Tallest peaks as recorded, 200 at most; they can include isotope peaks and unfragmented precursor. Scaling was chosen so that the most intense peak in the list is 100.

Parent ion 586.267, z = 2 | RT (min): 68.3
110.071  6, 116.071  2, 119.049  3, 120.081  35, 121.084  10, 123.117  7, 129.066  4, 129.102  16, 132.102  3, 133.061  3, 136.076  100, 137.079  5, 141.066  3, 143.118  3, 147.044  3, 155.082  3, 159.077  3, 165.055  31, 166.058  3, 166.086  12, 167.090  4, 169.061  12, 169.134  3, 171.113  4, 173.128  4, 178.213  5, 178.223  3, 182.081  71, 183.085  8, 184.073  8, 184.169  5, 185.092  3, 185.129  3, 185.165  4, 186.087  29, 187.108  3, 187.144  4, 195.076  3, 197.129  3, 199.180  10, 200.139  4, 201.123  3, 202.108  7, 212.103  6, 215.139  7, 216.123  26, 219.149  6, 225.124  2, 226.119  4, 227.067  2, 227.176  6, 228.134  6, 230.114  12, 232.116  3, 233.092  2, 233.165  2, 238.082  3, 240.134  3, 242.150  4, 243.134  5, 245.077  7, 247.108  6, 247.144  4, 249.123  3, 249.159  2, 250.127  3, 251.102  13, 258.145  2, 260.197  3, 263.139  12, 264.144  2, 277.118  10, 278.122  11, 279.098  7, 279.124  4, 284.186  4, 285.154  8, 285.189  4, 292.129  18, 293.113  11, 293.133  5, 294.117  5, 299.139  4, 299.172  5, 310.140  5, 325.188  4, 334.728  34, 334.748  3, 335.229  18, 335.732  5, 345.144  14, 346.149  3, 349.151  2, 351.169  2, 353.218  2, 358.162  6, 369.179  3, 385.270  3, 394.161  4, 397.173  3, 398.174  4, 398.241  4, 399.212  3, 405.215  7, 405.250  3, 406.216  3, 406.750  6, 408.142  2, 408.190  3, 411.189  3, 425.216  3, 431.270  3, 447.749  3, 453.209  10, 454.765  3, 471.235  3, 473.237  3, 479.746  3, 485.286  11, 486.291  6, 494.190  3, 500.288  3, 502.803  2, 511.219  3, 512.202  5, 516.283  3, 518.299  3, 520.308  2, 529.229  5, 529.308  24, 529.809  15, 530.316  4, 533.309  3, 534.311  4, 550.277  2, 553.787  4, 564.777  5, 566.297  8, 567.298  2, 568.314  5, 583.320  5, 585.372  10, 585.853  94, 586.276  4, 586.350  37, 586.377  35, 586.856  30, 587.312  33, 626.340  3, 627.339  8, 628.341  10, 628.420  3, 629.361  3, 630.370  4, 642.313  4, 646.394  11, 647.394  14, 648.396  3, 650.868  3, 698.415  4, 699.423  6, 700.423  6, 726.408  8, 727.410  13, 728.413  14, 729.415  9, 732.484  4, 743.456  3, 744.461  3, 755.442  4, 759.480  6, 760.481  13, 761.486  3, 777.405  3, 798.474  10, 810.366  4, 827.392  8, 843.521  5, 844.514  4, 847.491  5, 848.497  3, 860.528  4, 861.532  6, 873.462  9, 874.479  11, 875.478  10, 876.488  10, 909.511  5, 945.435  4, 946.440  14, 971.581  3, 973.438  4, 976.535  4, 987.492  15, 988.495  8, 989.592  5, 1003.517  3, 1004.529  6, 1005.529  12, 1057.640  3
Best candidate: GQIGNLEDYY - near certain
Molecular formula: C52H74N12O19; Bonds covered: 5 of 9; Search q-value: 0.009; Neutral mass: 1170.519 Da
Matched peaks: 136.076 imm(Y); 137.079 imm(Y)+i; 169.061 b2-17; 182.081 y1; 183.085 y1+i; 186.087 b2; 285.154 IGN internal; 299.172 b3; 345.144 y2; 346.149 y2+i; 358.162 LED internal; 398.241 IGNL internal; 408.142 EDY internal; 453.209 b5-17; 566.297 b6-17; 567.298 b6-17+i; 583.320 b6; 810.366 b8-17; 827.392 b8

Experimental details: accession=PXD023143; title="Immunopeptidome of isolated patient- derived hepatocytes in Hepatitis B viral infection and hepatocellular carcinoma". Source organism: Homo sapiens. Conditions of this sample: extract: HLA-I bound peptides (immunoprecipitation). Prep note: protease digestion skipped. The instrument in this experiment was Orbitrap Fusion Lumos; ions were fragmented by HCD.